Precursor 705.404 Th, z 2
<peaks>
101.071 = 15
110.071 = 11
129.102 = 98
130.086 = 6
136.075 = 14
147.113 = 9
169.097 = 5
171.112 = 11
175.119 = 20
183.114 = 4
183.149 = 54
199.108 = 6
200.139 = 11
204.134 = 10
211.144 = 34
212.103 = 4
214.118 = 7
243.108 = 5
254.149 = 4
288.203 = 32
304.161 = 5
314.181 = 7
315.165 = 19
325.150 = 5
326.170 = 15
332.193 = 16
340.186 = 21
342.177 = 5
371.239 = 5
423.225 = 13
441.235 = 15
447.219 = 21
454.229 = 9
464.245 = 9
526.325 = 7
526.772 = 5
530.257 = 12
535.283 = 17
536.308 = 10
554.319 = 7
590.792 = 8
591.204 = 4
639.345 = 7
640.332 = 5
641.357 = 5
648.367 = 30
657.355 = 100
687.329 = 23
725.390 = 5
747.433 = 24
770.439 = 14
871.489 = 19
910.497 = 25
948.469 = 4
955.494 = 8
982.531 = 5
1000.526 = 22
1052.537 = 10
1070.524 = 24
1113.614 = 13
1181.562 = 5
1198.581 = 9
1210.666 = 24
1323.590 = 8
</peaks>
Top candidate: AKPLETLPIDQGK
Assignment confidence: 0.99
Modified residues: none; Intensity explained: 50%; Protein: Sulfide:quinone oxidoreductase, mitochondrial (A0A3Q0KGN3); Organism: Schistosoma mansoni; Residues the ladder does not order: A1-K2, P8-I9
Ion assignments:
m/z 101.071: immonium Q
m/z 129.102: y1-H2O
m/z 130.086: y1-NH3
m/z 147.113: y1
m/z 183.114: b2-NH3
m/z 200.139: b2
m/z 204.134: y2
m/z 314.181: y3-H2O
m/z 315.165: y3-NH3
m/z 326.170: internal-PID
m/z 332.193: y3
m/z 340.186: internal-PLE
m/z 441.235: internal-PLET
m/z 447.219: y4
m/z 454.229: internal-PIDQ
m/z 554.319: internal-PLETL
m/z 639.345: y6-H2O
m/z 640.332: y6-NH3
m/z 657.355: y6
m/z 770.439: y7
m/z 871.489: y8
m/z 1000.526: y9
m/z 1113.614: y10
m/z 1210.666: y11

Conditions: Taxon: Schistosoma mansoni. The sample: material: male head; time: adult, 45 days after mouse infection; sex: male. Enzyme: trypsin.